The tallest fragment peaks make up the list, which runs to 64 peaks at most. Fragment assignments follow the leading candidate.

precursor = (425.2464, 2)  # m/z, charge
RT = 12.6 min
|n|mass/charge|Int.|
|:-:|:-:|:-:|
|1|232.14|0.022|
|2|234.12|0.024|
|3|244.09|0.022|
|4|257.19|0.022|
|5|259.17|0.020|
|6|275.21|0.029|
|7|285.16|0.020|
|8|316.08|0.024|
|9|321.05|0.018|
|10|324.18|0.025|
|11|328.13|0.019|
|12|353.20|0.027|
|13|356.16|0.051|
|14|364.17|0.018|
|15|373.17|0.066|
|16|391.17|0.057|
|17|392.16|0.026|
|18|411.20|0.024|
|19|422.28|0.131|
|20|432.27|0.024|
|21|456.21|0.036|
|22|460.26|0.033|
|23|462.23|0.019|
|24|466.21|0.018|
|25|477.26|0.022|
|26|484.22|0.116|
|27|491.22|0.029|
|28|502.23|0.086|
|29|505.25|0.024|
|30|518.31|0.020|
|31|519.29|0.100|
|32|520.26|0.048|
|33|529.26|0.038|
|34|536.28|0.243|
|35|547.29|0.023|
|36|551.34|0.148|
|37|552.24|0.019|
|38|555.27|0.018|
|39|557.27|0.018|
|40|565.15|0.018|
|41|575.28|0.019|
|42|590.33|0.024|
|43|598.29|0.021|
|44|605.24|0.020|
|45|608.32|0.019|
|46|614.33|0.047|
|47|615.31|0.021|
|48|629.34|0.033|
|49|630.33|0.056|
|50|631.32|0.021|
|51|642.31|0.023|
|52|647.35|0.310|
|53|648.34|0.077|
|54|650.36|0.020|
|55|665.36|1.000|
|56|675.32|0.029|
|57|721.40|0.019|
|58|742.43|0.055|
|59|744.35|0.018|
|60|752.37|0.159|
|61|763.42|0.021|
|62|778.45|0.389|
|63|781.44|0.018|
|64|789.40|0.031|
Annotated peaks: 275.21 = y2+, 422.28 = y3+, 665.36 = y5+, 778.45 = y6+, 575.28 = b5+, 518.31 = y4-H2O+, 519.29 = y4-NH3+, 647.35 = y5-H2O+, 648.34 = y5-NH3+, 324.18 = y5-H2O++, 557.27 = b5-H2O+, 547.29 = a5+, 244.09 = internal-EN
Top hit: ALENFKK, 80% or something unlisted, 20%
Precursor neutral mass: 848.478 Da

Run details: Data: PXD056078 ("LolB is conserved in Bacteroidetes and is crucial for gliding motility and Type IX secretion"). The sample was taken from Flavobacterium johnsoniae. The digestion used trypsin. Instrument: timsTOF Pro.